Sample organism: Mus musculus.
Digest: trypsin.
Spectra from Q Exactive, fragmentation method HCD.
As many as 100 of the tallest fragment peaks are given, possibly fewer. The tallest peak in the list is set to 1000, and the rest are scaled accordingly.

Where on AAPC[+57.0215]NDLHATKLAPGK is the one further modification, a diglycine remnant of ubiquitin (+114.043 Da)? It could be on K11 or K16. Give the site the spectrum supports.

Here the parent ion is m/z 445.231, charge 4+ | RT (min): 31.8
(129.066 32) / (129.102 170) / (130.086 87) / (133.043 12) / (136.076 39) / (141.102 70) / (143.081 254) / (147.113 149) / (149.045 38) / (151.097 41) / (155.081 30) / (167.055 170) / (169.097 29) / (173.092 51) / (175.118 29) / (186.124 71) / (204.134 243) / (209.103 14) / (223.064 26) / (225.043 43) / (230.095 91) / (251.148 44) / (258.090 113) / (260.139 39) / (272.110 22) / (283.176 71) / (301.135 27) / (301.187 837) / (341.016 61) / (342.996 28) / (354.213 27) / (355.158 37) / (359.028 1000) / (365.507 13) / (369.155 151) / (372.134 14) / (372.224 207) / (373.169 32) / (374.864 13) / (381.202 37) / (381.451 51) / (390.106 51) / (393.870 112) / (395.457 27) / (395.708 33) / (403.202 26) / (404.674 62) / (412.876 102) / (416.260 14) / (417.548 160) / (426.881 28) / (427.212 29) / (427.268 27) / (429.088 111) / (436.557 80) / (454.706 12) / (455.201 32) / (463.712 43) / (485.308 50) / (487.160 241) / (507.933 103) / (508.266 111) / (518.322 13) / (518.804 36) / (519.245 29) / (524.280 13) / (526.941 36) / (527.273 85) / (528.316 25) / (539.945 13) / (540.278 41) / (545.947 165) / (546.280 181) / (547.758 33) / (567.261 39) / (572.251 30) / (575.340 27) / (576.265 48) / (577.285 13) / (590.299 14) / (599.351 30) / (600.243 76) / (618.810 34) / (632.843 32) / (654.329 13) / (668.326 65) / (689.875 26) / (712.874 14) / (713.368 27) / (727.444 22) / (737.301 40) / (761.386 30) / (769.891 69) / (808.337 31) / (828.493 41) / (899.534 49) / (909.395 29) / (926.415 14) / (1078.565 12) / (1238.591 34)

K11 accounts for y2 at 204.134, y3 at 301.187 and y4 at 372.224, which K16 cannot do. site: K11 | peptide: AAPC[+57.0215]NDLHATK[+114.0429]LAPGK.

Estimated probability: 0.99
Matched peaks: 129.102 y1-H2O, 130.086 y1-NH3, 133.043 immonium C(cam), 143.081 b2, 147.113 y1, 151.097 y3++, 186.124 y2-H2O, 204.134 y2, 283.176 y3-H2O, 301.187 y3, 354.213 y4-H2O, 372.134 internal PC[+57.0215]N, 372.224 y4, 390.106 internal C[+57.0215]ND, 427.268 internal K[+114.0429]LA, 485.308 y5, 487.160 internal PC[+57.0215]ND, 528.316 internal ATK[+114.0429]L, 545.947 y14+++, 546.280 y14+++ iso1, 575.340 y10++, 600.243 internal PC[+57.0215]NDL, 689.875 y12++, 727.444 y6, 737.301 internal PC[+57.0215]NDLH, 769.891 y13++, 828.493 y7, 899.534 y8